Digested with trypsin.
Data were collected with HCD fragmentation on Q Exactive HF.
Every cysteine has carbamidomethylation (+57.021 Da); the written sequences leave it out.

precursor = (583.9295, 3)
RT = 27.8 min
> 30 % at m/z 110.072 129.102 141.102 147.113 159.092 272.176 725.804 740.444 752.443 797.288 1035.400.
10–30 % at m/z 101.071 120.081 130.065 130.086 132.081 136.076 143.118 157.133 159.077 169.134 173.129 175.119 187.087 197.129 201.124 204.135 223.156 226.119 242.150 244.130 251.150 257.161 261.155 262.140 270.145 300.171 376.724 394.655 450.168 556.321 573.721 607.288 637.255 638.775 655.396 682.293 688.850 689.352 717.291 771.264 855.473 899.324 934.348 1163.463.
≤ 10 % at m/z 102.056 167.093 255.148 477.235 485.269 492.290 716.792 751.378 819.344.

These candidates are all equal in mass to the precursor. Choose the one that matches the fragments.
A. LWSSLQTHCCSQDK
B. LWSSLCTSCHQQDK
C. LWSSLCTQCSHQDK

A, that is, LWSSLQTHCCSQDK.

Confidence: 0.99
Peak identities: y1+ = 147.11, y2+ = 262.14, y4+ = 477.24, y5+ = 637.26, y6+ = 797.29, y7+ = 934.35, y8+ = 1035.40, y9+ = 1163.46, y10++ = 638.78, y11++ = 682.29, y12++ = 725.80, b2+ = 300.17, y1-H2O+ = 129.10, y1-NH3+ = 130.09, y2-H2O+ = 244.13, y3-NH3++ = 187.09, y9-NH3++ = 573.72, y12-H2O++ = 716.79, y12-NH3++ = 717.29, a2+ = 272.18, Imm-Q = 101.07, Imm-H = 110.07, Imm-W = 159.09